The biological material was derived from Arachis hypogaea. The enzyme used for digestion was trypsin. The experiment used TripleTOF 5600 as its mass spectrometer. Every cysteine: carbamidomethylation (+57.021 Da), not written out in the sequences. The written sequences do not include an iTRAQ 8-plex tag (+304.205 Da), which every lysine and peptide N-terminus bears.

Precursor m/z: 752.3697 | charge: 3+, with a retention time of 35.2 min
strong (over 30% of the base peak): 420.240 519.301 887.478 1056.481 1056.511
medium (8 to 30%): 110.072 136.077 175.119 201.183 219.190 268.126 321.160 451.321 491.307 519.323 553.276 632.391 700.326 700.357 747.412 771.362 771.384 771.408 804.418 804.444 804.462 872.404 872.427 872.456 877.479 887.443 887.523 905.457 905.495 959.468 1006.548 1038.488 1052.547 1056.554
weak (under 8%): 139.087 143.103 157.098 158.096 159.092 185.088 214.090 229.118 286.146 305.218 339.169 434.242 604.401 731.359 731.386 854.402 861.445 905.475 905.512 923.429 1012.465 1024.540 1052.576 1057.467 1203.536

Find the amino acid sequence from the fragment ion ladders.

The neutral mass is 2254.087 Da for the 3+ precursor at m/z 752.3697.

y ions in order from the C-terminus, measured from water plus a proton (19.018):
y1 175.119: +156.101 = R
y ion 553.276: +378.157 = a gap, left open
y ion 771.384: +218.108 = possibly A + F
y ion 872.427: +101.043 = T
y ion 959.468: +87.041 = S
y ion 1056.511: +97.043 = P
y ion 1203.536: +147.025 = M(+15.99)
Last y ion to MH+: 1051.56 = a gap, left open

b ions, from the N-terminus, starting at a proton (1.007):
b1 420.240: +419.233 = D with the terminal +304.21
b2 519.301: +99.061 = V
b3 632.391: +113.090 = L/I
b4 747.412: +115.021 = D
b5 804.444: +57.032 = G
b6 905.495: +101.051 = T
b7 1052.547: +147.052 = F

Combined: DVLDGTFM[Oxidation]PST<218.108><378.157>R. These steps give only the mass of each gap. Each L may be isoleucine.

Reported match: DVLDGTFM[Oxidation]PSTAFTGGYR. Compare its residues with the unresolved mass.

- AF: calculated 218.106, observed 218.108
- TGGY: calculated 378.154, observed 378.157
Total: 2254.088 Da calculated, 2254.087 Da from the precursor.

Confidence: secure, 99%
Labelled peaks:
* 175.12 = y(1)
* 553.28 = y(5)
* 771.38 = y(7)
* 872.43 = y(8)
* 959.47 = y(9)
* 1056.51 = y(10)
* 1203.54 = y(11)
* 420.24 = b(1)
* 519.30 = b(2)
* 632.39 = b(3)
* 747.41 = b(4)
* 804.44 = b(5)
* 905.50 = b(6)
* 1052.55 = b(7)
* 321.16 = y(2)-NH3
* 854.40 = y(8)-H2O
* 1038.49 = y(10)-H2O
* 887.48 = b(6)-H2O
* 491.31 = a(2)
* 604.40 = a(3)
* 229.12 = internal LD
* 136.08 = imm Y